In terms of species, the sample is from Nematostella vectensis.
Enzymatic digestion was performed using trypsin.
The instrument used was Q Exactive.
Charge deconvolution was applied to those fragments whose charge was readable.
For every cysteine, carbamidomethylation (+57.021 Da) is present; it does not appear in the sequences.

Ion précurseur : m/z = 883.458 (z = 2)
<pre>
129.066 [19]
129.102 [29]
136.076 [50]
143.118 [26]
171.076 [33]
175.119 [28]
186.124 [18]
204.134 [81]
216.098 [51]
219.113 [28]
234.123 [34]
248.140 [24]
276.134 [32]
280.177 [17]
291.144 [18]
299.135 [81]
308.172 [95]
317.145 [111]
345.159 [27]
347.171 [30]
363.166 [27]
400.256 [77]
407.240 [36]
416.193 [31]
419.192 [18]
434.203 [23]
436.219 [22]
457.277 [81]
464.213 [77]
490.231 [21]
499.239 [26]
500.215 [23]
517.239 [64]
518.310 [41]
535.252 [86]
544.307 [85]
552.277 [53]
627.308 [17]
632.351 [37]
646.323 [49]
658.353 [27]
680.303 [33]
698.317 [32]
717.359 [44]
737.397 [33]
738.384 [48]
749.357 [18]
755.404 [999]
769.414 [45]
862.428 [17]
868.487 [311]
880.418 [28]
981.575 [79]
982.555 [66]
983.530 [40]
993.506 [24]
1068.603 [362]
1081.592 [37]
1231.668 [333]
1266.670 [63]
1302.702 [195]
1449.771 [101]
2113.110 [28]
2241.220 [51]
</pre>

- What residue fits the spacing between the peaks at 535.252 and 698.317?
  The gap comes to 163.065. The residue that fits is tyrosine (Y), residue mass 163.063.

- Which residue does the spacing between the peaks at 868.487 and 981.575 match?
  The step is 113.088; leucine or isoleucine (L/I) has residue mass 113.084 and matches it.

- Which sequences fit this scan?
  TSQFAYSLLPNSGPVGK
Chance of being right: 0.99

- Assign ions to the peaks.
    129.10 y1-H2O
  136.08 imm. Y
  171.08 b2-H2O
  186.12 y2-H2O
  204.13 y2
  216.10 internal SQ
  219.11 internal FA
  248.14 internal QF-CO
  276.13 internal QF
  299.14 b3-H2O
  317.15 b3
  347.17 internal QFA
  363.17 internal SQF
  400.26 y4
  434.20 internal SQFA
  436.22 a4
  457.28 y5
  464.21 b4
  517.24 b5-H2O
  535.25 b5
  544.31 y6
  552.28 internal PNSGPV
  658.35 y7
  680.30 b6-H2O
  698.32 b6
  737.40 y8-H2O
  738.38 y8-NH3
  755.40 y8
  868.49 y9
  880.42 b8-H2O
  981.58 y10
  993.51 b9-H2O
  1068.60 y11
  1231.67 y12
  1302.70 y13
  1449.77 y14

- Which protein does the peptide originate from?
  Uncharacterized protein (NEMVEDRAFT_v1g240344, A7RS81), residues 75 to 91.

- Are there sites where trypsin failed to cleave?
  None.

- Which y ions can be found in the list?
  y2, y4, y5, y6, y7, y8, y9, y10, y11, y12, y13 and y14.

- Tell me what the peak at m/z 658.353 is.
  m/z: 658.353 | Ion: y7 | Description: the last 7 residues (NSGPVGK), charge 1+